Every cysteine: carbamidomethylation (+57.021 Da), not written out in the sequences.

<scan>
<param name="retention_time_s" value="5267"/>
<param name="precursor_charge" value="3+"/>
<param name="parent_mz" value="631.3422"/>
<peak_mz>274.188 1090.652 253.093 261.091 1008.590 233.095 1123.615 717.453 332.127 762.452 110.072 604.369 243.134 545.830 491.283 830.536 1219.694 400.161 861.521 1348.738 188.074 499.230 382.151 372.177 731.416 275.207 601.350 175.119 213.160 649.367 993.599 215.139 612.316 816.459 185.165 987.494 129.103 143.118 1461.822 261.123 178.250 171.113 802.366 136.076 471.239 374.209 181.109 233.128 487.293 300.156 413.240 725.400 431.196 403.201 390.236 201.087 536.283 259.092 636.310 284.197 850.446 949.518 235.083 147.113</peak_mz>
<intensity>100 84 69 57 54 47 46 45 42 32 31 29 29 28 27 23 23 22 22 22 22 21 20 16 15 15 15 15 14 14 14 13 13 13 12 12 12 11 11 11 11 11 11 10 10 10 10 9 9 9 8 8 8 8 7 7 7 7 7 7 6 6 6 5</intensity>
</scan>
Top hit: MEAVLEEPYILITDKK (99%)
Modifications: none; Calculated monoisotopic mass: 1891.0013 Da; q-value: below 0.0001
Ions assigned:
147.11	y1
275.21	y2
390.24	y3
491.28	y4
604.37	y5
717.45	y6
830.54	y7
993.60	y8
1090.65	y9
545.83	y9++
1219.69	y10
1348.74	y11
1461.82	y12
731.42	y12++
261.09	b2
332.13	b3
431.20	b4
802.37	b7
129.10	y1-H2O
601.35	y10-H2O++
233.10	a2
403.20	a4
143.12	int. AV-CO
171.11	int. AV
185.17	int. VL-CO
201.09	int. EA
213.16	int. VL
215.14	int. IT
233.13	int. PY-CO
243.13	int. LE
259.09	int. EE
261.12	int. PY
284.20	int. AVL
300.16	int. EAV
372.18	int. LEE
374.21	int. PYI
413.24	int. EAVL
487.29	int. PYIL
136.08	imm. Y
Likely co-fragmented peptide: HDFVLLFDVR (2+, m/z 630.84): y1 175.12, b2 253.09, y2 274.19, b3 400.16, b4 499.23, y4 536.28, b5 612.32, y5 649.37, b6 725.40, y6 762.45, y7 861.52, b8 987.49, y8 1008.59, y9 1123.62

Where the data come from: Species sampled: Moorella thermoacetica ATCC 39073. The digestion used trypsin. Run on Orbitrap Fusion Lumos, fragmented with HCD.